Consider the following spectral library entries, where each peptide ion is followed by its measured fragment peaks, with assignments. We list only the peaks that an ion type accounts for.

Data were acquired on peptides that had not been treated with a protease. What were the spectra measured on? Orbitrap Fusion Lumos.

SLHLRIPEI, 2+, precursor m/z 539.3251
110.071,94 "imm(H)";132.102,54 "y1";173.128,114 "a2";199.107,17 "int. PE-CO";201.122,24 "b2"
227.102,50 "int. PE";243.133,26 "y2-H2O";304.186,23 "b5 2+";320.170,34 "b3-H2O";338.181,95 "b3"
358.196,87 "y3";451.265,21 "b4";471.281,21 "y4";495.806,21 "y8 2+";520.333,19 "int. LHLR"
607.368,87 "b5";627.381,148 "y5";692.455,38 "a6";703.425,16 "b6-NH3";720.451,192 "b6"
740.464,341 "y6";877.524,999 "y7";946.542,188 "b8";1077.639,369 "precursor"
Probability correct: 99%

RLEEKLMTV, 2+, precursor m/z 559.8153
201.122,115 "y2-H2O";219.133,382 "y2";501.276,143 "b8 2+";656.373,334 "b5";741.461,72 "a6"
751.448,424 "b6-H2O";769.453,612 "b6";872.498,311 "a7";900.494,999 "b7";983.529,512 "b8-H2O"
Probability correct: 98%

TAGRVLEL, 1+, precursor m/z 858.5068
145.096,109 "a2";173.092,217 "b2";230.112,63 "b3";243.133,236 "y2-H2O";261.143,61 "y2"
342.202,50 "int. VLE";358.218,109 "a4";369.187,999 "b4-NH3";386.213,751 "b4";457.287,185 "a5"
468.255,702 "b5-NH3";473.294,56 "y4";485.281,152 "b5";570.369,161 "a6";581.340,251 "b6-NH3"
598.368,156 "b6";612.369,82 "y5-NH3";629.394,63 "y5";686.415,81 "y6";699.413,352 "a7"
710.380,149 "b7-NH3";727.407,987 "b7";757.454,86 "y7";840.486,290 "precursor-H2O";841.472,126 "precursor-NH3"
Probability correct: 99%

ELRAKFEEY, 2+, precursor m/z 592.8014
102.055,36 "a1";120.080,56 "imm(F)";136.075,55 "imm(Y)";182.080,66 "y1";215.138,49 "a2"
293.112,94 "y2-H2O";311.122,17 "y2";364.213,30 "b6-H2O 2+";373.218,22 "b6 2+";399.234,19 "b3"
428.737,20 "b7-H2O 2+";452.257,19 "b4-H2O";476.250,19 "int. AKFE";528.278,57 "y8 2+";598.364,75 "b5"
745.431,84 "b6";846.479,58 "a7";856.459,29 "b7-H2O";874.477,223 "b7";985.502,62 "b8-H2O"
1003.512,267 "b8";1184.589,999 "precursor"
Probability correct: 99%

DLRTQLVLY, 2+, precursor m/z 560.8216
136.075,122 "imm(Y)";182.081,201 "y1";185.164,33 "int. LV-CO";201.123,24 "a2";213.159,25 "int. LV"
229.117,19 "b2";295.164,188 "y2";298.659,13 "b5-H2O 2+";355.694,15 "b6-NH3 2+";385.217,16 "b3"
614.324,232 "b5";699.411,179 "a6";709.393,12 "b6-H2O";727.407,645 "b6";798.481,339 "a7"
826.476,999 "b7";911.561,109 "a8";939.559,313 "b8"
Probability correct: 99%